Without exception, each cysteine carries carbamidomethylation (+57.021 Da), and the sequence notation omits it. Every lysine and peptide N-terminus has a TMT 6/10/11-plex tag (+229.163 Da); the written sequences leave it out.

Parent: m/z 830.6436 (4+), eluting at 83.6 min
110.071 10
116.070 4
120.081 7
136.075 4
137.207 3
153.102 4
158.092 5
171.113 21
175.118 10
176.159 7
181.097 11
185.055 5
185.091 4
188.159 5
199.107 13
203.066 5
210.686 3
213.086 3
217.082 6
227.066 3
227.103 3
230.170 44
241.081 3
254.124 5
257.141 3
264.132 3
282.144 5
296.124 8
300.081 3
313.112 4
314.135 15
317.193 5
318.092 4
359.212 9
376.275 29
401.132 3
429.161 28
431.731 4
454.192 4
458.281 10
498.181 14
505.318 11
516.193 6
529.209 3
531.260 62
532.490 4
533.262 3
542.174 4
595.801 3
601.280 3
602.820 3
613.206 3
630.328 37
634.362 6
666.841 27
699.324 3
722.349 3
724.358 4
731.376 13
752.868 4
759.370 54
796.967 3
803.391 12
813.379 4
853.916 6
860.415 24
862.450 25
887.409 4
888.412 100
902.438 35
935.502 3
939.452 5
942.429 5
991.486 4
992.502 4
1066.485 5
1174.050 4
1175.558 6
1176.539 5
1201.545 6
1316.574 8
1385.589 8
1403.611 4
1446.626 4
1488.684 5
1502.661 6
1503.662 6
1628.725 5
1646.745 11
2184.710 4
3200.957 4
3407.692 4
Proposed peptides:
1. EGDVEEPTDDSLPTTGDAGGREPMEEK: 99%
Modified residues: only the fixed ones; Molecular formula: C131[13C]8H221N33[15N]2O56S; Calculated monoisotopic mass: 3318.5451 Da; Precursor mass error: +0.1 ppm; Cleavages seen: 20 of 26; Protein: General transcription factor 3C polypeptide 4 (GTF3C4, Q9UKN8); Taxon: Homo sapiens; Stretches of unproven order: G2-D3, P7-D9, A18-G19, G20-R21, P23-M24
Ions assigned:
int PT-CO 171.113
int PT-H2O 181.097
int DS-H2O 185.055
int PT 199.107
int DS 203.066
int TD 217.082
int EP 227.103
whole tag 230.170
int PTD-H2O 296.124
int DDS-H2O 300.081
int PTD 314.135
int DDS 318.092
b1+ 359.212
y1+ 376.275
int PTDD 429.161
y5++ 431.731
y2+ 505.318
int PTDDS 516.193
b3+ 531.260
y8++ 602.820
b4+ 630.328
y3+ 634.362
y10++ 666.841
y11++ 724.358
a5+ 731.376
y12++ 752.868
b5+ 759.370
y13++ 803.391
y14++ 853.916
a6+ 860.415
y5+ 862.450
b6+ 888.412
y15++ 902.438
y6+ 991.486
b9+ 1201.545
b10+ 1316.574
b11-H2O+ 1385.589
b11+ 1403.611

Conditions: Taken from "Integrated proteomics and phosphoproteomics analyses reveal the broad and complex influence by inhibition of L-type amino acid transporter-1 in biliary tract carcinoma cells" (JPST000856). The biological source of the sample is Homo sapiens. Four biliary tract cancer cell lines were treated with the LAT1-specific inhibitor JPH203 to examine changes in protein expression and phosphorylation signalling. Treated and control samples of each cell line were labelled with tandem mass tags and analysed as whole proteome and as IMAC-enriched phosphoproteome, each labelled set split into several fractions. Proteolysis: trypsin. MS instrument: Q Exactive.